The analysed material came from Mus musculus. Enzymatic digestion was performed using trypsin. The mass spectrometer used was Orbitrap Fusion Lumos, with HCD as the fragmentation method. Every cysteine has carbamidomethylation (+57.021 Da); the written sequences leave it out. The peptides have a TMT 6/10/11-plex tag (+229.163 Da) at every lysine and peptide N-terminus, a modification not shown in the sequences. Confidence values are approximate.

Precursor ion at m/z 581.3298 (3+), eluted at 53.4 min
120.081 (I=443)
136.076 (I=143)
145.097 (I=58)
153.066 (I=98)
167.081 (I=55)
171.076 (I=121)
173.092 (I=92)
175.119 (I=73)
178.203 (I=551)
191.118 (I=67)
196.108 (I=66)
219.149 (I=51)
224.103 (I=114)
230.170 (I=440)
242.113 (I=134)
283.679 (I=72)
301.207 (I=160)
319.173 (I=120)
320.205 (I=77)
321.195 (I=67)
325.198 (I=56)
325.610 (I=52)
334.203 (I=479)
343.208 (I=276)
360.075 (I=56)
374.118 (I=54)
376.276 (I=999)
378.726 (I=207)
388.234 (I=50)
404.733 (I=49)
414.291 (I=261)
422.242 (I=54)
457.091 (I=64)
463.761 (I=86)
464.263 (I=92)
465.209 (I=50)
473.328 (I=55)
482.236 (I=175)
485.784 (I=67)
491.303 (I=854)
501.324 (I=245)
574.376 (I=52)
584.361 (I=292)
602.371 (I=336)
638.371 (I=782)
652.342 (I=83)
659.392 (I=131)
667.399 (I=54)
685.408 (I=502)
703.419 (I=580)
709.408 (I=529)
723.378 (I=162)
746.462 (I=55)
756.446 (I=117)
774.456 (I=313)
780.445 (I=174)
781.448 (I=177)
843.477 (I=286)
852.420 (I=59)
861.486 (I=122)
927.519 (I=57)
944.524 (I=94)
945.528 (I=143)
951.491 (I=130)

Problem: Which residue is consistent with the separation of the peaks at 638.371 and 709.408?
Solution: Difference 71.037, in line with alanine (A) (residue mass 71.037).

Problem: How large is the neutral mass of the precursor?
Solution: Subtract 1.00728 from the m/z and multiply the result by 3: 1740.968 Da.

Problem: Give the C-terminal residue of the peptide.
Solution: K, lysine.

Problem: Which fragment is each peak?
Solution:
- y1, 376.276
- y2, 491.303
- y3, 638.371
- y4, 709.408
- y5, 780.445
- b1, 301.207
- b2, 414.291
- b3, 501.324
- b4, 602.371
- b5, 703.419
- b6, 774.456
- b7, 861.486
- y7-NH3, 951.491
- b4-H2O, 584.361
- b5-H2O, 685.408
- b6-H2O, 756.446
- b7-H2O, 843.477
- b8-H2O, 944.524
- a3, 473.328
- a4, 574.376
- a6, 746.462
- internal-TA-CO, 145.097
- internal-TA, 173.092
- imm. F, 120.081
- intact tag, 230.170
- y5 isotope, 781.448

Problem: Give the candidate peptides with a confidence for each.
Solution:
- ALSTTASTAAFDK (prob. 99%)

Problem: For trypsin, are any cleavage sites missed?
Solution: No missed cleavages.

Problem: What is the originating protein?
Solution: Selenocysteine-specific elongation factor (Eefsec, Q9JHW4), residues 26 to 38.

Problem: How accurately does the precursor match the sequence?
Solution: Error +0.7 ppm vs. calculated m/z 581.3294.

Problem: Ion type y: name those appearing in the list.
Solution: y1, y2, y3, y4 and y5.